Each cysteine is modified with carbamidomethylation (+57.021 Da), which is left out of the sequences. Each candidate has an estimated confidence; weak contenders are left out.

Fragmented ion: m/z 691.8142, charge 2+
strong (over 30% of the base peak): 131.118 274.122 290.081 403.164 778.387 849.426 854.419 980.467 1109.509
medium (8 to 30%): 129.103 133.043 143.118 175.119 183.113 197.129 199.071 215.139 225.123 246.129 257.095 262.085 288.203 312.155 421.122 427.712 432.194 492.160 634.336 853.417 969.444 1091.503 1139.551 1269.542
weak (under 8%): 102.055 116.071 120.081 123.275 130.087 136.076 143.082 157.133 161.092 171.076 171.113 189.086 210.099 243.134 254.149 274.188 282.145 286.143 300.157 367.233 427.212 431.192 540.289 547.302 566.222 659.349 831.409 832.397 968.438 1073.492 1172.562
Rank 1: ICEMASGSCIVR
Chance of being right: 0.99
Modifications: only the fixed ones
Explained intensity: 58%
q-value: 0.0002
Protein: Polyribonucleotide nucleotidyltransferase (pnp, Q18BI4)
Precursor neutral mass: 1381.614 Da
Residues whose order the peaks leave open: S6-G7, C9-I10
Fragment assignments: y1 = 175.119, y2 = 274.188, y4 = 547.302, y5 = 634.336, y7 = 778.387, y8 = 849.426, y9 = 980.467, y10 = 1109.509, y11 = 1269.542, b2 = 274.122, b3 = 403.164, y8-H2O = 831.409, y8-NH3 = 832.397, y10-H2O = 1091.503, a2 = 246.129, internal-CE-CO = 262.085, internal-CE = 290.081, internal-CEM = 421.122, internal-CEMA = 492.160, E immonium = 102.055, C(cam) immonium = 133.043

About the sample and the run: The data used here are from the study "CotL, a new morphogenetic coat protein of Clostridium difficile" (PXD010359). The sample comes from Clostridioides difficile 630. Experimental condition: strain: 630; material: spores; extract: total spore proteins, urea 8 M. Digestion of the proteins employed trypsin. Recorded with HCD fragmentation (instrument: Q Exactive HF).